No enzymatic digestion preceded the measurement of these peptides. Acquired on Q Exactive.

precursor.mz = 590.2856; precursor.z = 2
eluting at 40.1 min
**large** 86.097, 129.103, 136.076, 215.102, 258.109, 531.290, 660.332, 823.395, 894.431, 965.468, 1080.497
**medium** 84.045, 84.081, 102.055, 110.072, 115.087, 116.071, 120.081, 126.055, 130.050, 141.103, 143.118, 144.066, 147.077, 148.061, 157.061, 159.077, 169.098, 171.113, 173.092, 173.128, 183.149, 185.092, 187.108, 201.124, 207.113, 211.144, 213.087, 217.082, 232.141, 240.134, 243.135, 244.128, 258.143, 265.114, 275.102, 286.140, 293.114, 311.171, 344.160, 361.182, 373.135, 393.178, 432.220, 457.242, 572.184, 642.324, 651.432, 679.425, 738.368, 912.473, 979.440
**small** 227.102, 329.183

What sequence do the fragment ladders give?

The precursor has m/z 590.2856 and charge 2+, which gives a neutral mass of 1178.557 Da.

y series, reading in from the C-terminus, initial value water plus a proton (19.018):
y2 232.141: +213.123 = perhaps G + R, or N + V (order unknown)
y3 361.182: +129.041 = E
y4 432.220: +71.038 = A
y5 531.290: +99.070 = V
y6 660.332: +129.042 = E
y7 823.395: +163.063 = Y
y8 894.431: +71.036 = A
y9 965.468: +71.037 = A
y10 1080.497: +115.029 = D
From the end of the y ladder to the whole peptide (MH+): 99.07 = V

b ions: N-terminus first, starting mass one proton (1.007):
b2 215.102: +214.095 = perhaps D + V (order unknown)
b3 286.140: +71.038 = A

From these steps alone: VDAAYEVAE(213.123 Da).

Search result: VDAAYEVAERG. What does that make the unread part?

213.123: RG, 213.123 by calculation
The peptide's calculated mass is 1178.557 Da.

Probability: 99%
Fragment matches: 232.141 (y2 +RG), 361.182 (y3 +E), 432.220 (y4 +A), 531.290 (y5 +V), 660.332 (y6 +E), 823.395 (y7 +Y), 894.431 (y8 +A), 965.468 (y9 +A), 1080.497 (y10 +D), 215.102 (b2 +VD), 286.140 (b3 +A), 344.160 (y3-NH3), 642.324 (y6-H2O), 187.108 (a2), 258.143 (a3), 143.118 (internal VA-CO), 171.113 (internal VA), 258.109 (internal DAA), 275.102 (internal YE-H2O), 293.114 (internal YE), 84.045 (Imm-E-H2O), 102.055 (Imm-E), 136.076 (Imm-Y)